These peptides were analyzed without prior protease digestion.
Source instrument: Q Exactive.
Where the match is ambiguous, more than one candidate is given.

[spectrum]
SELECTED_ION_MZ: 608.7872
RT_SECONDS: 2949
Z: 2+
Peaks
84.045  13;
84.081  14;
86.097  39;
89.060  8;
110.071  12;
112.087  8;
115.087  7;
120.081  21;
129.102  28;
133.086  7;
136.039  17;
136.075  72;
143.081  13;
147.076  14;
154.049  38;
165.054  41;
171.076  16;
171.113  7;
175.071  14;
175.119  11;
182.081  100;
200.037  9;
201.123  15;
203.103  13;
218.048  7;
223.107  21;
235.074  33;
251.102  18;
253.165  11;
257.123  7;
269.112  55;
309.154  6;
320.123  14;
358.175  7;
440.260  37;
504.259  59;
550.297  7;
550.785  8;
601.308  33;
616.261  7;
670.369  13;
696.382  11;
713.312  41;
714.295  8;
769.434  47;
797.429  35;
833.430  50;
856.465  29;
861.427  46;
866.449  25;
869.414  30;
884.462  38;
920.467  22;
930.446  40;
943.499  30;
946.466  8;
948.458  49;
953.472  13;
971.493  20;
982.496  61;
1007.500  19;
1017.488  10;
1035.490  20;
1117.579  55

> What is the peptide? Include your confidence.
SM(+15.99)IRPPYSSY 99%

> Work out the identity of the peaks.
86.097  immonium L/I
112.087  immonium R-NH3
136.075  immonium Y
147.076  internal-SS-CO
171.076  b2-CH4SO
175.071  internal-SS
182.081  y1
235.074  b2
251.102  y2-H2O
269.112  y2
358.175  internal-PPY
440.260  b4-CH4SO
504.259  b4
601.308  b5
616.261  y5
713.312  y6
797.429  b7-CH4SO
833.430  a7
861.427  b7
869.414  y7
884.462  b8-CH4SO
920.467  a8
930.446  b8-H2O
948.458  b8
971.493  b9-CH4SO
982.496  y8
1007.500  a9
1017.488  b9-H2O
1035.490  b9

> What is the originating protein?
Amelogenin, Y isoform (AMELY, Q99218), residues 58 to 67.

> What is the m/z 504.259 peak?
m/z 504.259, ion b4, the first 4 residues (SMIR), charge 1+.

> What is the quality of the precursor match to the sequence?
Theory gives m/z 608.7870; the error is then +0.4 ppm.